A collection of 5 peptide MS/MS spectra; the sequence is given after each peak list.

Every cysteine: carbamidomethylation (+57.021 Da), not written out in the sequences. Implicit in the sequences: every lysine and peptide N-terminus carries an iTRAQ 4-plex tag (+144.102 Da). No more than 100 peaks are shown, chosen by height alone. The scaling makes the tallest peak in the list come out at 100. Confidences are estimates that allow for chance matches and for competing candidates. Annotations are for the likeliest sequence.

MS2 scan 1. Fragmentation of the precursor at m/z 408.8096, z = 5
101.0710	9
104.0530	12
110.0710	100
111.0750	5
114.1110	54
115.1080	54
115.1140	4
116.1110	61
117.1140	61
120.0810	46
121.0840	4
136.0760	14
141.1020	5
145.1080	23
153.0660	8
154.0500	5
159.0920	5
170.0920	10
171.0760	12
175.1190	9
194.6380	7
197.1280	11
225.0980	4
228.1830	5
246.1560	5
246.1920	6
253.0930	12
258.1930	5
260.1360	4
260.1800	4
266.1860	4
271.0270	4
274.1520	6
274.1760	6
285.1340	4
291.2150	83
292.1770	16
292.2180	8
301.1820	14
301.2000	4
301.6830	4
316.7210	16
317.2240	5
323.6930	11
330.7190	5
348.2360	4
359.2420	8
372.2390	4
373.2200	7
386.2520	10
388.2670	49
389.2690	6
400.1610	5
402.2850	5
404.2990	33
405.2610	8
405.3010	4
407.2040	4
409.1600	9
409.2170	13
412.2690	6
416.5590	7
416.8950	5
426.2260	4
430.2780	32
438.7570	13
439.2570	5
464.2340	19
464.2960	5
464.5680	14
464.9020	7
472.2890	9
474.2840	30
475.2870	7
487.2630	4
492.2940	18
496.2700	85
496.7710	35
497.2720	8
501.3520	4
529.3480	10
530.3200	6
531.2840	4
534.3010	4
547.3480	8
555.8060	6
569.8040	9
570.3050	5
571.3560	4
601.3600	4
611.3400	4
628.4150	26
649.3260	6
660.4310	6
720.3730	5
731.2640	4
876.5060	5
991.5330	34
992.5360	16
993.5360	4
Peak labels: 291.2150 (y1+ +K), 388.2670 (y2+ +P), 194.6380 (y2++), 547.3480 (b3+ +RVF), 274.1760 (b3++), 660.4310 (b4+ +I), 330.7190 (b4++), 876.5060 (b6+ +TD), 438.7570 (b6++), 991.5330 (b7+ +D), 496.2700 (b7++), 569.8040 (b8++ +F), 464.2340 (b10+++ +HD), 530.3200 (b3-NH3+), 372.2390 (b5-H2O++), 487.2630 (b7-H2O++), 225.0980 (internal-HD-CO), 253.0930 (internal-HD), 285.1340 (internal-FH), 400.1610 (internal-DFH), 104.0530 (immonium M), 110.0710 (immonium H), 120.0810 (immonium F), 145.1080 (intact tag), 114.1110 (reporter), 115.1080 (reporter), 115.1140 (reporter), 116.1110 (reporter), 117.1140 (reporter), 111.0750 (immonium H isotope), 121.0840 (immonium F isotope), 292.2180 (y1+ isotope), 389.2690 (y2+ isotope), 439.2570 (b6++ isotope), 464.5680 (b10+++ isotope), 464.9020 (b10+++ 2nd isotope), 496.7710 (b7++ isotope), 497.2720 (b7++ 2nd isotope), 570.3050 (b8++ isotope), 992.5360 (b7+ isotope), 993.5360 (b7+ 2nd isotope)
Ranked matches:
1. RVFITDDFHDMMPK 0.99
Protein match: Endoplasmin (Hsp90b1, P08113); Position in protein: 415-428

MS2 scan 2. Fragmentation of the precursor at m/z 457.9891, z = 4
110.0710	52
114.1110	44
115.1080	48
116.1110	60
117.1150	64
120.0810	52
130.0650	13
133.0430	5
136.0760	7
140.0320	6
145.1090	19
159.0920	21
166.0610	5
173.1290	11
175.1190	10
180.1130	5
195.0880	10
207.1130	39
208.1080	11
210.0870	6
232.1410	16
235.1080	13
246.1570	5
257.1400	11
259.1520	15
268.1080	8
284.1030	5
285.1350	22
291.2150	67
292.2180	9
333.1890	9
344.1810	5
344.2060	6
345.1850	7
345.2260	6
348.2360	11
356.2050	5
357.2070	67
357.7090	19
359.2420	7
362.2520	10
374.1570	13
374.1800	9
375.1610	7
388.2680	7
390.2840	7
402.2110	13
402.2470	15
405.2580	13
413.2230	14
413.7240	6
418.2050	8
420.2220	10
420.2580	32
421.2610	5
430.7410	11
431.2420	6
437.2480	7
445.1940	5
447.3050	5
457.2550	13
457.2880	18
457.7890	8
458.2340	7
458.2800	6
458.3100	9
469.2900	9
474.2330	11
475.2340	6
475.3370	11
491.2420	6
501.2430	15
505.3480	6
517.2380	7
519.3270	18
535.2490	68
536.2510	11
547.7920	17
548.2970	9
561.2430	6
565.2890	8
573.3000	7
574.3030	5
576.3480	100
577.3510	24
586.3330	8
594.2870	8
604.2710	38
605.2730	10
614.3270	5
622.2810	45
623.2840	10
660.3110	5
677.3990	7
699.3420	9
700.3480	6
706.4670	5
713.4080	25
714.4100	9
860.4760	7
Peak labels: 291.2150 (y1+ +K), 420.2580 (y2+ +E), 519.3270 (y3+ +V), 576.3480 (y4+ +G), 713.4080 (y5+ +H), 357.2070 (y5++), 860.4760 (y6+ +F), 430.7410 (y6++), 547.7920 (y8++ +SF), 232.1410 (b1+ +S), 333.1890 (b2+ +T), 420.2220 (b3+ +S), 535.2490 (b4+ +D), 622.2810 (b5+ +S), 402.2470 (y2-H2O+), 402.2110 (b3-H2O+), 517.2380 (b4-H2O+), 604.2710 (b5-H2O+), 594.2870 (a5+), 195.0880 (internal-HG), 207.1130 (internal-SF-CO), 235.1080 (internal-SF), 257.1400 (internal-FH-CO), 285.1350 (internal-FH), 110.0710 (immonium H), 120.0810 (immonium F), 145.1090 (intact tag), 114.1110 (reporter), 115.1080 (reporter), 116.1110 (reporter), 117.1150 (reporter), 292.2180 (y1+ isotope), 357.7090 (y5++ isotope), 421.2610 (y2+ isotope), 431.2420 (y6++ isotope), 536.2510 (b4+ isotope), 548.2970 (y8++ isotope), 577.3510 (y4+ isotope), 605.2730 (b5-H2O+ isotope), 623.2840 (b5+ isotope), 714.4100 (y5+ isotope)
Ranked matches:
1. STSDSISFFHGVEK 0.99
Protein match: Tektin-5 (Tekt5, G5E8A8); Position in protein: 272-285

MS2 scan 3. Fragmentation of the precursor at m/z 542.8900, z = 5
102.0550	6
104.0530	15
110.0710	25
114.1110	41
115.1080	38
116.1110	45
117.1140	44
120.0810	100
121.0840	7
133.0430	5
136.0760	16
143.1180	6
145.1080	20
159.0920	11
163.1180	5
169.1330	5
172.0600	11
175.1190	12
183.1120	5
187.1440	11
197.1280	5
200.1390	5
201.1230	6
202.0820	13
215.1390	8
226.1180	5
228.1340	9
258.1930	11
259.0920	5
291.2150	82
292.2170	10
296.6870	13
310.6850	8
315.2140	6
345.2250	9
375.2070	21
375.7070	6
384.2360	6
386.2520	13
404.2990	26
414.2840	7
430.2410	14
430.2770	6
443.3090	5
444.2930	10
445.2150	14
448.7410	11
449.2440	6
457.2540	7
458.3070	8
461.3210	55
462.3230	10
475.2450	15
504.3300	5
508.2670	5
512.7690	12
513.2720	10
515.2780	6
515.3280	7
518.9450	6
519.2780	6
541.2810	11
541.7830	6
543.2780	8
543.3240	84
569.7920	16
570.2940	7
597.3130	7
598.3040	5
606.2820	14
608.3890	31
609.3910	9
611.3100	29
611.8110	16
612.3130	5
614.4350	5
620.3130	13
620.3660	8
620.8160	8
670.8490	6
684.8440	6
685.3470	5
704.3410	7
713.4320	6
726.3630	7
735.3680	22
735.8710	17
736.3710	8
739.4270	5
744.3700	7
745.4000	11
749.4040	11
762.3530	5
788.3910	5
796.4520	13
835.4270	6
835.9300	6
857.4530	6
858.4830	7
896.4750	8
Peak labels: 291.2150 (y1+ +K), 404.2990 (y2+ +I), 461.3210 (y3+ +G), 608.3890 (y4+ +F), 739.4270 (y5+ +M), 796.4520 (y6+ +G), 258.1930 (b1+ +L), 386.2520 (b2+ +Q), 620.3660 (b4+ +PH), 310.6850 (b4++), 749.4040 (b5+ +E), 375.2070 (b5++), 896.4750 (b6+ +F), 448.7410 (b6++), 512.7690 (b7++ +Q), 541.2810 (b8++ +G), 569.7920 (b9++ +G), 620.3130 (b10++ +T), 744.3700 (b12++ +FT), 443.3090 (y3-H2O+), 444.2930 (y3-NH3+), 611.3100 (b10-H2O++), 684.8440 (b11-H2O++), 735.3680 (b12-H2O++), 835.4270 (b14-H2O++), 183.1120 (internal-IS-H2O), 187.1440 (internal-TI-CO), 197.1280 (internal-TI-H2O), 200.1390 (internal-NL-CO), 201.1230 (internal-IS), 202.0820 (internal-SN), 215.1390 (internal-TI), 226.1180 (internal-QP), 228.1340 (internal-NL), 102.0550 (immonium E), 104.0530 (immonium M), 110.0710 (immonium H), 120.0810 (immonium F), 145.1080 (intact tag), 114.1110 (reporter), 115.1080 (reporter), 116.1110 (reporter), 117.1140 (reporter), 121.0840 (immonium F isotope), 292.2170 (y1+ isotope), 375.7070 (b5++ isotope), 449.2440 (b6++ isotope), 462.3230 (y3+ isotope), 513.2720 (b7++ isotope), 541.7830 (b8++ isotope), 570.2940 (b9++ isotope), 609.3910 (y4+ isotope), 611.8110 (b10-H2O++ isotope), 612.3130 (b10-H2O++ 2nd isotope), 620.8160 (b10++ isotope), 685.3470 (b11-H2O++ isotope), 735.8710 (b12-H2O++ isotope), 736.3710 (b12-H2O++ 2nd isotope), 835.9300 (b14-H2O++ isotope)
Ranked matches:
1. LQPHEFQGGTFTISNLGMFGIK 0.99
Protein match: Dihydrolipoyllysine-residue acetyltransferase component of pyruvate dehydrogenase complex, mitochondrial (Dlat, Q8BMF4); Position in protein: 548-569

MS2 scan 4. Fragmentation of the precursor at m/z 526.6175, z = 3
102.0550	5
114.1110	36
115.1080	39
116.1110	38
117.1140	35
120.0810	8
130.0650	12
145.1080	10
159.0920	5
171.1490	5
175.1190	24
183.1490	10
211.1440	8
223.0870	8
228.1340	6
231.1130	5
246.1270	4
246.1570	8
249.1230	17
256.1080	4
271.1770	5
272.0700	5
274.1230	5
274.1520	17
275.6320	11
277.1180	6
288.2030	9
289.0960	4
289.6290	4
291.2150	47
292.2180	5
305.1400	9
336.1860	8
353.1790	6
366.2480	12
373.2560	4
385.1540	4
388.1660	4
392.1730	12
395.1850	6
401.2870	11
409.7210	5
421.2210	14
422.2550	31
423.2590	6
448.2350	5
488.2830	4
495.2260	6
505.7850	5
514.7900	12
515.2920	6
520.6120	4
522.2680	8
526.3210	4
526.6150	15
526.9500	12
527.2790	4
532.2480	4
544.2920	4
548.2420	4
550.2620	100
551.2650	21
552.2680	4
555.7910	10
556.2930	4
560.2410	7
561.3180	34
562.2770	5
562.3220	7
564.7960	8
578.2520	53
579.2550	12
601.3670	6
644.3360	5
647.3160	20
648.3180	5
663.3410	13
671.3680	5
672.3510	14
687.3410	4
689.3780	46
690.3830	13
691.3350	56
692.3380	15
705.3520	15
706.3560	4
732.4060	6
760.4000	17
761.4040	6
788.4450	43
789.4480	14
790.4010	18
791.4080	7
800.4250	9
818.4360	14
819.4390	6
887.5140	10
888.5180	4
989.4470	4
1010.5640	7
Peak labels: 175.1190 (y1+ +R), 288.2030 (y2+ +L), 401.2870 (y3+ +L), 561.3180 (y4+ +C), 689.3780 (y5+ +Q), 788.4450 (y6+ +V), 887.5140 (y7+ +V), 305.1400 (b1+ +C), 392.1730 (b2+ +S), 578.2520 (b3+ +W), 691.3350 (b4+ +L), 790.4010 (b5+ +V), 271.1770 (y2-NH3+), 544.2920 (y4-NH3+), 672.3510 (y5-NH3+), 560.2410 (b3-H2O+), 550.2620 (a3+), 663.3410 (a4+), 520.6120 (p-H2O+++), 526.6150 (p+++), 228.1340 (internal-VQ), 246.1270 (internal-CL-CO), 274.1230 (internal-CL), 289.0960 (internal-QC), 388.1660 (internal-VQC), 159.0920 (immonium W), 145.1080 (intact tag), 114.1110 (reporter), 115.1080 (reporter), 116.1110 (reporter), 117.1140 (reporter), 526.9500 (p+++ isotope), 551.2650 (a3+ isotope), 552.2680 (a3+ 2nd isotope), 562.3220 (y4+ isotope), 579.2550 (b3+ isotope), 690.3830 (y5+ isotope), 692.3380 (b4+ isotope), 789.4480 (y6+ isotope), 791.4080 (b5+ isotope), 888.5180 (y7+ isotope)
Ranked matches:
1. CSWLVVQCLLR 0.99
Protein match: Farnesyl pyrophosphate synthase (Fdps, Q920E5); Position in protein: 267-277

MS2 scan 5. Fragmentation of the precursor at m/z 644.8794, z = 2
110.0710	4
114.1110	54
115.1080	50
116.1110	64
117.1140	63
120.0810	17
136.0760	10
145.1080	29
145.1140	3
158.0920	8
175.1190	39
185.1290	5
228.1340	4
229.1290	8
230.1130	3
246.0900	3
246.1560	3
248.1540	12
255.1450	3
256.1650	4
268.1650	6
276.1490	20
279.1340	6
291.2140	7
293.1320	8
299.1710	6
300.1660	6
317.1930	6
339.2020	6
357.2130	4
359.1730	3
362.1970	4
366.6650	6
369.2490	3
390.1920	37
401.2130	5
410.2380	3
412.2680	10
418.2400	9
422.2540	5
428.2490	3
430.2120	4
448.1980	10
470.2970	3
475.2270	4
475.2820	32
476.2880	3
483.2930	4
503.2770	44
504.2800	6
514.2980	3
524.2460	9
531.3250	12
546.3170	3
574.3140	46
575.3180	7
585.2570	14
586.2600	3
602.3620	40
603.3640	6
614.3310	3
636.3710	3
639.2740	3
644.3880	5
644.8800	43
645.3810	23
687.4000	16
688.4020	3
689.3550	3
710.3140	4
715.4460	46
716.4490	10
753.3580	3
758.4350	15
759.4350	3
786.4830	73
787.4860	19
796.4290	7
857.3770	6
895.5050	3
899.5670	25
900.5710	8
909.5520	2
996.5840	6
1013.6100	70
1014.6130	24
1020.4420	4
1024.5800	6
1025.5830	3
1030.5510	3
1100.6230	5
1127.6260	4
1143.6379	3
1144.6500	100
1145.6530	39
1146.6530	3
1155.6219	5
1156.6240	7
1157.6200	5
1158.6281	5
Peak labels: 175.1190 (y1+ +R), 246.1560 (y2+ +A), 317.1930 (y3+ +A), 418.2400 (y4+ +T), 531.3250 (y5+ +L), 602.3620 (y6+ +A), 715.4460 (y7+ +I), 786.4830 (y8+ +A), 899.5670 (y9+ +L), 1013.6100 (y10+ +N), 276.1490 (b1+ +M), 390.1920 (b2+ +N), 503.2770 (b3+ +L), 574.3140 (b4+ +A), 687.4000 (b5+ +I), 758.4350 (b6+ +A), 158.0920 (y1-NH3+), 229.1290 (y2-NH3+), 300.1660 (y3-NH3+), 401.2130 (y4-NH3+), 514.2980 (y5-NH3+), 996.5840 (y10-NH3+), 248.1540 (a1+), 362.1970 (a2+), 475.2820 (a3+), 546.3170 (a4+), 636.3710 (p-NH3++), 644.8800 (p++), 185.1290 (internal-LA), 228.1340 (internal-NL), 256.1650 (internal-AIA), 299.1710 (internal-NLA), 357.2130 (internal-ALTA), 369.2490 (internal-LAIA), 145.1080 (intact tag), 114.1110 (reporter), 115.1080 (reporter), 116.1110 (reporter), 117.1140 (reporter), 476.2880 (a3+ isotope), 504.2800 (b3+ isotope), 575.3180 (b4+ isotope), 603.3640 (y6+ isotope), 645.3810 (p++ isotope), 688.4020 (b5+ isotope), 716.4490 (y7+ isotope), 759.4350 (b6+ isotope), 787.4860 (y8+ isotope), 900.5710 (y9+ isotope), 1014.6130 (y10+ isotope)
Ranked matches:
1. MNLAIALTAAR 0.99
Protein match: Glycerol-3-phosphate dehydrogenase, mitochondrial (Gpd2, Q64521); Position in protein: 228-238

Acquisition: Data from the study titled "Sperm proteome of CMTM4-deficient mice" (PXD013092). The analysed material came from Mus musculus. Protease: trypsin. Spectrometer: Q Exactive.